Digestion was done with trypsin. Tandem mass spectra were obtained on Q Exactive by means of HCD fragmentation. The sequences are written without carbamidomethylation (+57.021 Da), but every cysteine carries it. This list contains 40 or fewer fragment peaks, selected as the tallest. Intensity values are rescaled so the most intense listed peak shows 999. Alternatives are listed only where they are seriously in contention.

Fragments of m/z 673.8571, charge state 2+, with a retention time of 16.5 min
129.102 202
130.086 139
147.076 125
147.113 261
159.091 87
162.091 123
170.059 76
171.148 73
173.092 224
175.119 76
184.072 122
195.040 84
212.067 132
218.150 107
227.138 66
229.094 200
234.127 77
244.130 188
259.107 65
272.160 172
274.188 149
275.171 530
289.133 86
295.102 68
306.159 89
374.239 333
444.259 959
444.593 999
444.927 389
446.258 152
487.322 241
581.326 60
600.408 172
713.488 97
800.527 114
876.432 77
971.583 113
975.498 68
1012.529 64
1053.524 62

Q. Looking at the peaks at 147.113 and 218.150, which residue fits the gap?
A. The gap amounts to 71.037; the matching residue is alanine (A) at residue mass 71.037.

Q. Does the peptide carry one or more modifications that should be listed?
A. Yes, report oxidation on M3.

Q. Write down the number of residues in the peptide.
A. It contains 13 residues.

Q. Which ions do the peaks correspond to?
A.
275.171 → y3
374.239 → y4
147.113 → y1
487.322 → y5
129.102 → y1-18
229.094 → b2
600.408 → y6
130.086 → y1-17
212.067 → b2-17
800.527 → y8
971.583 → y10
218.150 → y2
713.488 → y7

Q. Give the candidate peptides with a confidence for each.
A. NNM(ox)GNSLLLVGAK (very high, 99%)